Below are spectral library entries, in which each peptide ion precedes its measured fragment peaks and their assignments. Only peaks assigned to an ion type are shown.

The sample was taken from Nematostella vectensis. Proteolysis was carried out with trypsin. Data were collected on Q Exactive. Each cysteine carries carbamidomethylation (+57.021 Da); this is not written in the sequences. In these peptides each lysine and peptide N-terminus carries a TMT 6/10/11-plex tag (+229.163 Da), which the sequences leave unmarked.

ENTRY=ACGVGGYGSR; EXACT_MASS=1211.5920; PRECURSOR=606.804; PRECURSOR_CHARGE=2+
Peak m/z | Abund | assignment
:--- | :--- | :---
112.0870 | 21 | imm. R-NH3
136.0754 | 49 | imm. Y
158.0920 | 37 | y1-NH3
175.1189 | 65 | y1
230.1696 | 100 | tag ion
245.1238 | 18 | y2-NH3
273.2117 | 26 | a1
301.2065 | 35 | b1
302.1450 | 23 | y3-NH3
317.1268 | 5 | int(CGV)
461.2369 | 15 | b2
465.2080 | 8 | y4-NH3
518.2589 | 22 | b3
539.2567 | 6 | y5
579.2518 | 8 | y6-NH3
589.3300 | 19 | a4
596.2766 | 17 | y6
617.3265 | 30 | b4
674.3479 | 18 | b5
703.3754 | 5 | a6
731.3690 | 62 | b6
752.3663 | 20 | y8
866.4364 | 23 | a7
894.4336 | 24 | b7
912.3961 | 41 | y9
951.4531 | 21 | b8
Assignment confidence: confident

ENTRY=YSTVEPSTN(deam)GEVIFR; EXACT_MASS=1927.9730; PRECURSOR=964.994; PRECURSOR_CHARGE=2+
Peak m/z | Abund | assignment
:--- | :--- | :---
120.0807 | 8 | imm. F
136.0753 | 4 | imm. Y
175.1183 | 44 | y1
230.1694 | 80 | tag ion
286.1386 | 7 | int(PST)
305.1595 | 14 | y2-NH3
322.1865 | 8 | y2
365.2369 | 21 | a1
393.2324 | 34 | b1
399.2230 | 4 | int(GEVI)
401.1662 | 5 | int(PSTN(deam))
435.2701 | 4 | y3
452.2702 | 6 | a2
480.2641 | 18 | b2
534.3394 | 14 | y4
553.3153 | 9 | a3
563.3019 | 4 | b3-H2O
581.3112 | 32 | b3
587.2299 | 5 | int(PSTN(deam)GE)
652.3848 | 7 | a4
680.3796 | 27 | b4
720.4015 | 100 | y6
781.4254 | 14 | a5
809.4213 | 57 | b5
817.4171 | 4 | y7-H2O
835.4288 | 15 | y7
1094.5546 | 5 | b8
1102.5447 | 3 | y10-H2O
1120.5575 | 26 | y10
1209.5825 | 13 | b9
1232.5848 | 4 | y11-NH3
1249.5958 | 6 | y11
1348.6733 | 3 | y12
1395.6371 | 4 | b11
1449.7085 | 3 | y13
1494.7156 | 4 | b12
1536.7524 | 4 | y14
Assignment confidence: confident

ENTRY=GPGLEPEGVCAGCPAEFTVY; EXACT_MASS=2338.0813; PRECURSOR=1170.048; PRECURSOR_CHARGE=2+
Peak m/z | Abund | assignment
:--- | :--- | :---
102.0551 | 6 | imm. E
120.0804 | 8 | imm. F
133.0426 | 24 | imm. C(cam)
230.1693 | 21 | tag ion
281.1479 | 6 | y2
284.1221 | 6 | int(PEG)
287.1903 | 10 | b1
289.0953 | 13 | int(CAG)
298.1385 | 77 | int(PAE)
329.1257 | 6 | int(CPA)
348.1537 | 5 | int(AEF)
360.1531 | 10 | int(EFT-H2O)
378.1642 | 6 | int(EFT)
441.2645 | 5 | b3
445.2070 | 24 | int(PAEF)
449.1249 | 7 | int(CAGC)
458.1679 | 8 | int(CPAE)
526.3527 | 9 | a4
554.3472 | 22 | b4
655.3951 | 16 | a5
683.3900 | 100 | b5
909.4847 | 18 | b7
966.5032 | 25 | b8
1037.5741 | 12 | a9
1065.5739 | 39 | b9
1225.5944 | 15 | b10
1268.6365 | 6 | a11
1296.6379 | 11 | b11
1353.6483 | 10 | b12
Assignment confidence: confident

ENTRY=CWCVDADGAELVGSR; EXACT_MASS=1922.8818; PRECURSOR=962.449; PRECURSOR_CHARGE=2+
Peak m/z | Abund | assignment
:--- | :--- | :---
102.0553 | 8 | imm. E
112.0871 | 9 | imm. R-NH3
133.0430 | 8 | imm. C(cam)
158.0923 | 10 | y1-NH3
175.1187 | 36 | y1
230.1698 | 100 | tag ion
244.0927 | 8 | int(ADG)
258.1081 | 6 | int(GAE)
302.1452 | 17 | y3-NH3
319.1711 | 11 | y3
362.2051 | 36 | a1
390.2001 | 63 | b1
418.2402 | 9 | y4
531.3235 | 24 | y5
548.2827 | 11 | a2
576.2781 | 17 | b2
708.3145 | 15 | a3
736.3088 | 29 | b3
788.4246 | 95 | y8
807.3809 | 5 | a4
835.3775 | 15 | b4
950.4049 | 34 | b5
974.4892 | 46 | y10
1021.4398 | 10 | b6
1089.5175 | 11 | y11
1136.4669 | 29 | b7
1188.5789 | 7 | y12
1193.4907 | 6 | b8
1348.6124 | 8 | y13
1393.5642 | 11 | b10
Assignment confidence: confident